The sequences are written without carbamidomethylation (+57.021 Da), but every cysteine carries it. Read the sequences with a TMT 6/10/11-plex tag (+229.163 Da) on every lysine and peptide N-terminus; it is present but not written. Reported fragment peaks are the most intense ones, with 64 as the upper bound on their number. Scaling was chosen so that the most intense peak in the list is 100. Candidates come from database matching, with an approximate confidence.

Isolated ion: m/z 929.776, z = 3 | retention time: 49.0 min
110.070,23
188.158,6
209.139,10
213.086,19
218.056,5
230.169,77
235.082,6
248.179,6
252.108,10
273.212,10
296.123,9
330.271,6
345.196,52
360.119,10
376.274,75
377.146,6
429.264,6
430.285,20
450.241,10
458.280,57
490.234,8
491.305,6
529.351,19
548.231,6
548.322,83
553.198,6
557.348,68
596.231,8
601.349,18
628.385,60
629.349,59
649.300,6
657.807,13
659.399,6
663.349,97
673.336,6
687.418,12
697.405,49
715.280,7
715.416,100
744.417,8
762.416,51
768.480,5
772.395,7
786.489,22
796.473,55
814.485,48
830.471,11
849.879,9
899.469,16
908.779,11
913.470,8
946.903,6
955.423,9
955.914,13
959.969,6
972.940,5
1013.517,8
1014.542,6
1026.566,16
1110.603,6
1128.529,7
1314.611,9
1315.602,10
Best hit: DLVASVPDM(+15.99)QGDGEDNHVDGDK
Confidence in the match: confident, 99%
Modifications: oxidation on M9 | Theoretical neutral mass: 2786.3071 Da | Bond coverage: 15 of 21 | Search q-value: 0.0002 | Source protein: Dr1-associated corepressor (Drap1, Q9D6N5) | Position in protein: 85-106 | Residues whose order the peaks leave open: P7-D8, M9-D12, G13-D15
Fragment matches: 376.274 y1 | 491.305 y2 | 548.322 y3 | 663.349 y4 | 762.416 y5 | 899.469 y6 | 450.241 y6 2+ | 1013.517 y7 | 1314.611 y10 | 657.807 y10 2+ | 345.196 b1 | 458.280 b2 | 557.348 b3 | 628.385 b4 | 715.416 b5 | 814.485 b6 | 1026.566 b8 | 649.300 y10-NH3 2+ | 697.405 b5-H2O | 796.473 b6-H2O | 430.285 a2 | 529.351 a3 | 687.418 a5 | 786.489 a6 | 213.086 internal-PD | 252.108 internal-NH | 360.119 internal-PDM(+15.99) | 110.070 imm. H | 230.169 intact tag

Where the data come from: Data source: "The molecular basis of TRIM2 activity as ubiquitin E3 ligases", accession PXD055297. Organisms in this study: Homo sapiens and Mus musculus. Conditions of this sample: method: TMT isobaric labelling, high pH reversed-phase fractionation, nanoLC-MS/MS DDA; fraction: fraction 7. The proteins underwent trypsin digestion. Fragmentation used: HCD.